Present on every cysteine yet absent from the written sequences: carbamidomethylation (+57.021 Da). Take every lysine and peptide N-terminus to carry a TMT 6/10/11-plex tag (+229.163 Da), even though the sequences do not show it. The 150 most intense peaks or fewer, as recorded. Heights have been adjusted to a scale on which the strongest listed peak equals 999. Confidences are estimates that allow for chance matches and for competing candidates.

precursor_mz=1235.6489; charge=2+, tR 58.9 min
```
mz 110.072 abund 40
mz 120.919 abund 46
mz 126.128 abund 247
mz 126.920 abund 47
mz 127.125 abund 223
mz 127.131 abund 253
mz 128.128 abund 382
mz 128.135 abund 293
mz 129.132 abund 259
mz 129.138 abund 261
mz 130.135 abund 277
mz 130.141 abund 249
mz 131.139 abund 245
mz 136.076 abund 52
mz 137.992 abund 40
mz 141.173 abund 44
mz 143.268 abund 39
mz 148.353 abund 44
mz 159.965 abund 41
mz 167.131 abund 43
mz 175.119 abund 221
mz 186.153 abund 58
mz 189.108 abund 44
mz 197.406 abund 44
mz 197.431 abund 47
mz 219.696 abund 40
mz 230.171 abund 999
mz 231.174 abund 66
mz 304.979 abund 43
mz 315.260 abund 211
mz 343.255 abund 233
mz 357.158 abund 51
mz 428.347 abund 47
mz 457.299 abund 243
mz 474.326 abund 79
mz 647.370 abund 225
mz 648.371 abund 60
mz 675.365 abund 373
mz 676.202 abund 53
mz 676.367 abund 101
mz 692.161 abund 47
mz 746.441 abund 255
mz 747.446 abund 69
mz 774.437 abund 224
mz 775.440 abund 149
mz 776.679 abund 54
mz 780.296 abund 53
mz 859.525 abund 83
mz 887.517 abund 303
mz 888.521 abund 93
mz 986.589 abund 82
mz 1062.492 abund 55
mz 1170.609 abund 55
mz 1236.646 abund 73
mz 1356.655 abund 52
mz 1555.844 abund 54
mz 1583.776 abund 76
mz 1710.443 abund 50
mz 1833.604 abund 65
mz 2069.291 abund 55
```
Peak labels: 175.119 [y1 +R], 1583.776 [y14], 343.255 [b1 +L], 457.299 [b2 +N], 675.365 [b3 +W[+31.9898]], 774.437 [b4 +V], 887.517 [b5 +I], 986.589 [b6 +V], 315.260 [a1], 647.370 [a3], 746.441 [a4], 859.525 [a5], 136.076 [imm(Y)], 230.171 [tag ion], 126.128 [tag reporter], 127.125 [tag reporter], 127.131 [tag reporter], 128.128 [tag reporter], 128.135 [tag reporter], 129.132 [tag reporter], 129.138 [tag reporter], 130.135 [tag reporter], 130.141 [tag reporter], 131.139 [tag reporter], 231.174 [tag ion M+1], 648.371 [a3 M+1], 676.367 [b3 M+1], 747.446 [a4 M+1], 775.440 [b4 M+1], 888.521 [b5 M+1]
Call: LNW[+31.9898]VIVEGECLTASYVVTR - 0.40

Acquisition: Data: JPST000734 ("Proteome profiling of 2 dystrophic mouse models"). Sample organism: Mus musculus. Recorded for this sample: strain: C57BL/6 background; material: tibialis anterior muscle; health: mixed: healthy and Duchenne muscular dystrophy models; time: 80 weeks of age; multiplexed genotypes: wild type, mdx, mdx52 (3 mice each); fraction: IEF fraction 54. The protease used was trypsin. Fragmentation: HCD; instrument: Q Exactive.